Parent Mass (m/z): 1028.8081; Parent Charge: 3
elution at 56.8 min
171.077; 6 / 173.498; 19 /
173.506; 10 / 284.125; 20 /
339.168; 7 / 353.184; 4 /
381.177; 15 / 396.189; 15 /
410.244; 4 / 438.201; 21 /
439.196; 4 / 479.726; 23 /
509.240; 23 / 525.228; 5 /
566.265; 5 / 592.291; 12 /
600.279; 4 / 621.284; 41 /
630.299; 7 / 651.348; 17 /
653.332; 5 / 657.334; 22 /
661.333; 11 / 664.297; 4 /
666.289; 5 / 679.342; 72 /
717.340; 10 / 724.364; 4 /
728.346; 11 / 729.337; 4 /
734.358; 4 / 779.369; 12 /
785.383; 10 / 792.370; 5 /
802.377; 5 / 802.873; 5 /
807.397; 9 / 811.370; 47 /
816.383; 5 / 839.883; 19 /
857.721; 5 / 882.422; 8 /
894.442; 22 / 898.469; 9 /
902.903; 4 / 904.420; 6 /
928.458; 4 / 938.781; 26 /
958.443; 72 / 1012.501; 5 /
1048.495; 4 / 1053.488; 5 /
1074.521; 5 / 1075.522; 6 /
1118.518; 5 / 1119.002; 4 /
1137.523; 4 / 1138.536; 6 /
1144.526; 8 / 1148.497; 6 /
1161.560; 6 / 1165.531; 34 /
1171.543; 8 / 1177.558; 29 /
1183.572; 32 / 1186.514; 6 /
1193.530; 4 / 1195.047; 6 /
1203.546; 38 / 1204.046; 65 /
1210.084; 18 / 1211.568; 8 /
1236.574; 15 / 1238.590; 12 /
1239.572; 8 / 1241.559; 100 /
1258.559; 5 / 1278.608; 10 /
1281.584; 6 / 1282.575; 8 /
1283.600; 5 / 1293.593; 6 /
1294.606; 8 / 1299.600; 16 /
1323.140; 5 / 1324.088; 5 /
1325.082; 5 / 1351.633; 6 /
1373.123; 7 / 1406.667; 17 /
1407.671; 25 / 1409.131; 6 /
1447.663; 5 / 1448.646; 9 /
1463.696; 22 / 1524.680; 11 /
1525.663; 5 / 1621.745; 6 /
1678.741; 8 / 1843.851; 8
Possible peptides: {"GLP(+15.99)GPP(+15.99)GAP(+15.99)GPQGFQGPPGEPGEP(+15.99)GASGPM(+15.99)GPR": "outside chance"}
Observed mass: 3083.402 Da
Assigned peaks: 1241.559 -> y13+ | 679.342 -> b8+ | 958.443 -> y10+ | 1204.046 -> y25++ isotope | 811.370 -> y17++ | 621.284 -> y13++ | 1203.546 -> y25++ | 1177.558 -> y13-CH4SO+ | 1407.671 -> b15+ isotope | 479.726 -> y10++ | 509.240 -> int. P(+15.99)GPP(+15.99)GA | 1463.696 -> b16+ | 894.442 -> y10-CH4SO+ | 438.201 -> int. P(+15.99)GPP(+15.99)G | 284.125 -> int. PGE | 839.883 -> y18++ | 1406.667 -> b15+ | 651.348 -> a8+ | 381.177 -> int. P(+15.99)GPP(+15.99) | 396.189 -> int. P(+15.99)GPQ | 779.369 -> y17-CH4SO++ | 661.333 -> b8-H2O+ | 1524.680 -> y16+ | 717.340 -> y7+ | 1278.608 -> b14+ | 1448.646 -> y31-H2O++ | 1843.851 -> b20+ | 1171.543 -> y25-CH4SO++ | 1144.526 -> y12+ | 1678.741 -> y18+ | 339.168 -> int. PP(+15.99)GA | 630.299 -> y6+ | 1621.745 -> y17+ | 171.077 -> int. P(+15.99)G | 1195.047 -> y25-NH3++ | 1075.522 -> b12+ isotope | 1258.559 -> y27-H2O++ | 802.873 -> y17-H2O++ isotope | 1324.088 -> y28++ | 1074.521 -> b12+ | 525.228 -> int. PGEP(+15.99)GA | 802.377 -> y17-H2O++ | 1118.518 -> y23++ | 600.279 -> int. P(+15.99)GPQGF | 928.458 -> b11-H2O+

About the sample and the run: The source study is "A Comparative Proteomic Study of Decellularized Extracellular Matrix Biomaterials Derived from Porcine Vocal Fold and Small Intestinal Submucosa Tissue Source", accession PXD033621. Biological source: Sus scrofa. Sample conditions: material: vocal fold; treatment: decellularized. The proteins were cleaved with trypsin. The measurements were made on Orbitrap Fusion.